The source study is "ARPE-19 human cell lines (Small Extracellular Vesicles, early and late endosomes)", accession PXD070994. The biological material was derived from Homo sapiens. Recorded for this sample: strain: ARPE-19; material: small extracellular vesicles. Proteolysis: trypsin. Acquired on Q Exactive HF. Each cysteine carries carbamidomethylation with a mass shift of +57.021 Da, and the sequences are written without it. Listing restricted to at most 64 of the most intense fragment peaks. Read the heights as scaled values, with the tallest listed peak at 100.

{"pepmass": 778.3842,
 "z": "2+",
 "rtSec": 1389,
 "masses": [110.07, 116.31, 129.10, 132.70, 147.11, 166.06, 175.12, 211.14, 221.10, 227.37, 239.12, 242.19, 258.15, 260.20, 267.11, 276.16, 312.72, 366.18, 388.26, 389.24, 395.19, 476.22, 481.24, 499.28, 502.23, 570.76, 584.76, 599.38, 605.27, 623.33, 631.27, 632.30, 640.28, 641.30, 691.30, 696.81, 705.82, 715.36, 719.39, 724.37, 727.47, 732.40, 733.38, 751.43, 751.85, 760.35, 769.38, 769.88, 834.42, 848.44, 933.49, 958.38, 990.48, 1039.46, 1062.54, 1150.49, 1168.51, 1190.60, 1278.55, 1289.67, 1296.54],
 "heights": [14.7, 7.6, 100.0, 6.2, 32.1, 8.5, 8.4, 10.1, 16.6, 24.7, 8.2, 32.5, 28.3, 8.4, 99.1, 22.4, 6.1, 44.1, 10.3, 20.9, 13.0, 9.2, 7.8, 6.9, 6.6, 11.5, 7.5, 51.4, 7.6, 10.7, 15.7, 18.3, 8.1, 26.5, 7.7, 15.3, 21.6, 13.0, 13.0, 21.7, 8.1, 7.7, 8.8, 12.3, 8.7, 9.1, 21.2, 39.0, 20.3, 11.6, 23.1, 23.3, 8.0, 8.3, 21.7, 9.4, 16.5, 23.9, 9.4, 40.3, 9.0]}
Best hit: EHVQEVDTTEQLK
Est. probability: 0.99
Other contenders: none
Modified residues: none | Formula: C65H106N18O26 | Monoisotopic mass: 1554.7526 Da | Cleavages seen: 10 of 12 | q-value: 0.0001 | Stretches of unproven order: E1-H2
Explained peaks: 110.07 H immonium, 129.10 y1-H2O, 147.11 y1, 239.12 a2, 242.19 y2-H2O, 260.20 y2, 267.11 b2, 366.18 b3, 388.26 y3, 476.22 b4-H2O, 499.28 y4-H2O, 584.76 b10^2, 605.27 b5-H2O, 640.28 b11-NH3^2, 696.81 b12-NH3^2, 719.39 y6, 769.38 precursor-H2O^2, 769.88 precursor-NH3^2, 834.42 y7, 933.49 y8, 1039.46 b9, 1062.54 y9, 1150.49 b10-H2O, 1168.51 b10, 1190.60 y10, 1278.55 b11-H2O, 1289.67 y11